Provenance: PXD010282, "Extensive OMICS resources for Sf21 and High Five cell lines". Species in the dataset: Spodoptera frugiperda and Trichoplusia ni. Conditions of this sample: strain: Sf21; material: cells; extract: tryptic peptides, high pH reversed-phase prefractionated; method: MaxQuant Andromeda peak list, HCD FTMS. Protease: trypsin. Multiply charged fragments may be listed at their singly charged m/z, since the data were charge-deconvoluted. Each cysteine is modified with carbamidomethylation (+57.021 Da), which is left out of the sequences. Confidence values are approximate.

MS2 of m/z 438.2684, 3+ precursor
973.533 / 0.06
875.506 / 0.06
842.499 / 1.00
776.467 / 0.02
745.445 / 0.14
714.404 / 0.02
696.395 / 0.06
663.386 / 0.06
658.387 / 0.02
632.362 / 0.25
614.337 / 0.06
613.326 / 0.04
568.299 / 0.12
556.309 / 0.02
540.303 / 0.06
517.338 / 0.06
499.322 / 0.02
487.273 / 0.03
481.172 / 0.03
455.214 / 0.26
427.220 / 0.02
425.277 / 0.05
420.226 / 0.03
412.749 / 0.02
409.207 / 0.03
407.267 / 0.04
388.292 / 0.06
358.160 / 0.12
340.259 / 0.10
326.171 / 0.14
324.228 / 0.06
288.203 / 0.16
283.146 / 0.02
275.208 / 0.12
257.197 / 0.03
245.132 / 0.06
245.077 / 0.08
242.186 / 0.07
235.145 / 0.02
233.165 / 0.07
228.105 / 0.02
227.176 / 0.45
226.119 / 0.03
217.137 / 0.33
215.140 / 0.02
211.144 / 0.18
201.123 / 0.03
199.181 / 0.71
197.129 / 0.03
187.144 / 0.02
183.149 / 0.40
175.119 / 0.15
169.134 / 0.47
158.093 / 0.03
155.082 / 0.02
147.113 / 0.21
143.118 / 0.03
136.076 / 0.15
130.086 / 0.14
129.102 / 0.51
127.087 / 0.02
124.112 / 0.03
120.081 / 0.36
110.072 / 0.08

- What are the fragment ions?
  [(147.11, "y1"), (275.21, "y2"), (388.29, "y3"), (517.34, "y4"), (632.36, "y5"), (745.45, "y6"), (842.50, "y7"), (973.53, "y8"), (487.27, "y8²⁺"), (227.18, "b2"), (340.26, "b3"), (129.10, "y1-H2O"), (130.09, "y1-NH3"), (257.20, "y2-H2O"), (499.32, "y4-H2O"), (412.75, "y7-H2O²⁺"), (199.18, "a2"), (183.15, "int. PI-CO"), (211.14, "int. PI"), (217.14, "int. LM-CO"), (242.19, "int. LK"), (245.08, "int. DE"), (245.13, "int. LM"), (326.17, "int. PID"), (358.16, "int. IDE"), (455.21, "int. PIDE"), (568.30, "int. PIDEL"), (696.40, "int. PIDELK")]

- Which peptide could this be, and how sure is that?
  {"ILLMPIDELKK": "99%"}

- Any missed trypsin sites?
  1 missed: after K10.

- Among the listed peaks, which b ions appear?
  b2 and b3.